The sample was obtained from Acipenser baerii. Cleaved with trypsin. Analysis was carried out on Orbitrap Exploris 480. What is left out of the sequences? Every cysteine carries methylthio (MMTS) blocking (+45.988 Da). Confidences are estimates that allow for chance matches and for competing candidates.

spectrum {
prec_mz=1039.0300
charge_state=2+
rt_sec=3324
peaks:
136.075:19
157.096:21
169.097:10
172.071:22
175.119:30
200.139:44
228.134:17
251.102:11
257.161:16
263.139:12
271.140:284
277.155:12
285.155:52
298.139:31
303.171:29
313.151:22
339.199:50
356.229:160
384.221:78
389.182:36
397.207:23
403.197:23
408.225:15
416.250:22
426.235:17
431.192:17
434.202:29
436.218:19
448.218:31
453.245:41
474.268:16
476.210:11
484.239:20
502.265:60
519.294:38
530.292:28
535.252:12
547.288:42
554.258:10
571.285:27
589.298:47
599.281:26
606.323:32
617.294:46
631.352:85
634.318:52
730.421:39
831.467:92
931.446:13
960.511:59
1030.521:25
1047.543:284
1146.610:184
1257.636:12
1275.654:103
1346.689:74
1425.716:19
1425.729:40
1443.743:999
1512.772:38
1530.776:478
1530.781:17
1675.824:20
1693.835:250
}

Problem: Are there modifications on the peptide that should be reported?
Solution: Modifications to report: none.

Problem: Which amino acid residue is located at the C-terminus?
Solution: That is arginine (R).

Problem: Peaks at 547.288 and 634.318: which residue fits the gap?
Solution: The match is serine (S): gap 87.030, residue mass 87.032.

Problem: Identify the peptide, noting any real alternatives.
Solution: VGNIYSPAEVSETVTNIQR, secure, 99%

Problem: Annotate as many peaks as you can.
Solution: 175.12 = y1, 631.35 = y5, 730.42 = y6, 831.47 = y7, 960.51 = y8, 1047.54 = y9, 1146.61 = y10, 1275.65 = y11, 1346.69 = y12, 1443.74 = y13, 1530.78 = y14, 1693.84 = y15, 157.10 = b2, 271.14 = b3, 384.22 = b4, 547.29 = b5, 634.32 = b6, 931.45 = b9, 1030.52 = b10, 1257.64 = y11-H2O, 1425.73 = y13-H2O, 1512.77 = y14-H2O, 1675.82 = y15-H2O, 617.29 = b6-NH3, 356.23 = a4, 519.29 = a5, 606.32 = a6, 169.10 = internal-PA, 172.07 = internal-GN, 200.14 = internal-NI-CO, 228.13 = internal-NI, 251.10 = internal-YS, 277.16 = internal-IY, 285.16 = internal-GNI, 298.14 = internal-PAE, 397.21 = internal-PAEV, 448.22 = internal-GNIY, 484.24 = internal-PAEVS, 136.08 = Y immonium

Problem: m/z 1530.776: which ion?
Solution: The ion y14 accounts for m/z 1530.776: the last 14 residues (SPAEVSETVTNIQR), charge 1+.